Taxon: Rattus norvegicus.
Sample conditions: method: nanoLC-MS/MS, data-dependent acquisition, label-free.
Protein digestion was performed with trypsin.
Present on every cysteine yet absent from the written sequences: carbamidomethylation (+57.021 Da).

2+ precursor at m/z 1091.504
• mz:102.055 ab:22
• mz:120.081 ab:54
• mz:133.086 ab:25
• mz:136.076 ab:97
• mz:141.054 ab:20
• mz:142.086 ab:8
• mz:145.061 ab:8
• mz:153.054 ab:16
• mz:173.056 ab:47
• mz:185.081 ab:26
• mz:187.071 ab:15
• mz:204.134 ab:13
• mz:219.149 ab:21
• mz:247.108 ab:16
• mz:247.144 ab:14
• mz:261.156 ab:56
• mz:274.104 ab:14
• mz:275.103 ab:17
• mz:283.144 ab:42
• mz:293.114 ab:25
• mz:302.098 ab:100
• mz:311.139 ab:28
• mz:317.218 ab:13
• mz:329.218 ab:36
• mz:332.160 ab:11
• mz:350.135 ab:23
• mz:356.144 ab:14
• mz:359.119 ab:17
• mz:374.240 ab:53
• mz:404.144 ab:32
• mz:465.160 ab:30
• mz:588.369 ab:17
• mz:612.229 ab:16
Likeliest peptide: DGEYFVEYDGGNTFNILKT
Assignment confidence: 80%
Explained peaks: [(302.098, "b3"), (136.076, "Y immonium"), (120.081, "F immonium"), (173.056, "b2"), (283.144, "int(YF-CO)"), (465.160, "b4"), (311.139, "int(YF)"), (293.114, "int(EY)"), (350.135, "int(GEY)"), (102.055, "y1-H2O"), (219.149, "int(FV-CO)"), (588.369, "y5"), (275.103, "int(EY-H2O)"), (612.229, "b5"), (187.071, "int(GE)"), (247.144, "int(FV)"), (274.104, "a3"), (145.061, "a2")]